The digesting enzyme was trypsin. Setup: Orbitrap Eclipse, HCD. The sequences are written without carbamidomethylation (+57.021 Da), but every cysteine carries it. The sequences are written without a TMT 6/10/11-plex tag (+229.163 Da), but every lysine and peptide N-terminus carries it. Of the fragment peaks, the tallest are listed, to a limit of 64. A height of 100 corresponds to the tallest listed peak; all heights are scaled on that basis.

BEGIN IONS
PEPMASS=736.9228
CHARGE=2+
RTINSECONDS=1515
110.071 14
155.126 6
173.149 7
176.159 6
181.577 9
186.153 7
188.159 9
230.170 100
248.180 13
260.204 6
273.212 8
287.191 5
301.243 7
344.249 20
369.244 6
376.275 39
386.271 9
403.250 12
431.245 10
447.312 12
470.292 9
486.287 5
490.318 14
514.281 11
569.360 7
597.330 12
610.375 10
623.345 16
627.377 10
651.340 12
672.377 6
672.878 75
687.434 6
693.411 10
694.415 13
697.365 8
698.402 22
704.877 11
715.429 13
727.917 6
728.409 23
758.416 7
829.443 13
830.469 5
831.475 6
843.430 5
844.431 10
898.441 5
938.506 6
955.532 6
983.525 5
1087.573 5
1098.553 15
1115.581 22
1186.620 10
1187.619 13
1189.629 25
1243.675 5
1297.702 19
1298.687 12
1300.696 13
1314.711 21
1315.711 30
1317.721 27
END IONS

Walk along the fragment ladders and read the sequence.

The precursor ion (m/z 736.9228, charge 2+) has a neutral mass of 1471.831 Da.

Stepping through the y ions from the C-terminus, beginning from water plus a proton (19.018):
y1 376.275: +357.257 = K(+229.16)
y2 490.318: +114.043 = N
y3 627.377: +137.059 = H
y4 758.416: +131.039 = M
y(n) 1087.573: +329.157 = a gap, left open
Last y ion to whole peptide (MH+): 385.27 = R with the terminal +229.16

b-ion series, N-terminus onward, starting at 1.007 (a proton):
b1 386.271: +385.264 = R with the terminal +229.16
b(n) 715.429: +329.158 = a gap, left open
b(n) 983.525: +268.096 = a gap that could be H + M
Going from the last b ion to the whole peptide (MH+ minus water): 471.30 = a gap that could be K(+229.16) + N

Together the steps give R[gap 329.158]MHNK, with each open stretch written as its mass.

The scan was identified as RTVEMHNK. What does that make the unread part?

The gap of 329.158 is TVE, calculated 329.159.
Whole peptide: calculated 1471.834 Da, measured 1471.831.

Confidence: very strong
Peak identities: 376.28 y1, 490.32 y2, 627.38 y3, 758.42 y4, 1087.57 y7, 386.27 b1, 715.43 b4, 983.53 b6, 470.29 b2-NH3, 569.36 b3-NH3, 698.40 b4-NH3, 829.44 b5-NH3, 687.43 a4, 955.53 a6, 727.92 prec-H2O++, 728.41 prec-NH3++, 110.07 Imm-H, 230.17 tag ion